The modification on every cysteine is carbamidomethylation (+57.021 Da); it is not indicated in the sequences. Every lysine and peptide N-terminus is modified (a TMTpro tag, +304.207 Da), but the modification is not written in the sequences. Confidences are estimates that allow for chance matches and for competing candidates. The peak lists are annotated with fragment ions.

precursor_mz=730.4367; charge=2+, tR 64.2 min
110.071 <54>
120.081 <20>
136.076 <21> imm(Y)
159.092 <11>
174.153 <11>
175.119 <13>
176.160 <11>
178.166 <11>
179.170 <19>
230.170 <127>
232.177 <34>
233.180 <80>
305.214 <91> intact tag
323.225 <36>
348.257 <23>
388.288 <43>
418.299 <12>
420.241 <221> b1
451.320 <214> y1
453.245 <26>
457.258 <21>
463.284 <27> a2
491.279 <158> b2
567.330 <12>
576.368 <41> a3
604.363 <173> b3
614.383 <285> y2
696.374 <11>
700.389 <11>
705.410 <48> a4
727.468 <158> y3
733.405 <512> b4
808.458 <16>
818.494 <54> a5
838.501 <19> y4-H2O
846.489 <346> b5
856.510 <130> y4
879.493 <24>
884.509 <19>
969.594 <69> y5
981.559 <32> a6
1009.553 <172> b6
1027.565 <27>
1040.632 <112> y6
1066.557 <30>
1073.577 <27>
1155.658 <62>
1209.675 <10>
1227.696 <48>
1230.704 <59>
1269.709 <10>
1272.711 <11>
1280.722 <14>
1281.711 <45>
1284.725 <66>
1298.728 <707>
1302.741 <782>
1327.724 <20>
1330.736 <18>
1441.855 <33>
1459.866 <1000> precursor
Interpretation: DALEIYK
Match probability: 0.99
Modified residues: only the fixed ones | Monoisotopic mass: 1458.8579 Da | Precursor error: +0.6 ppm | Matched intensity: 60% | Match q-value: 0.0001 | Organism: Rattus norvegicus

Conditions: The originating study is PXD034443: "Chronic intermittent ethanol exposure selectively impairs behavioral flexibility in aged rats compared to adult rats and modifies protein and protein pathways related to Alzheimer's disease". Sample species: Rattus norvegicus. Conditions of this sample: material: hippocampus; time: aged (70 weeks old at start); tmt mix: ethanol gavage and water gavage rats; fraction: 3. Protein cleavage by trypsin. MS/MS acquired on Q Exactive HF.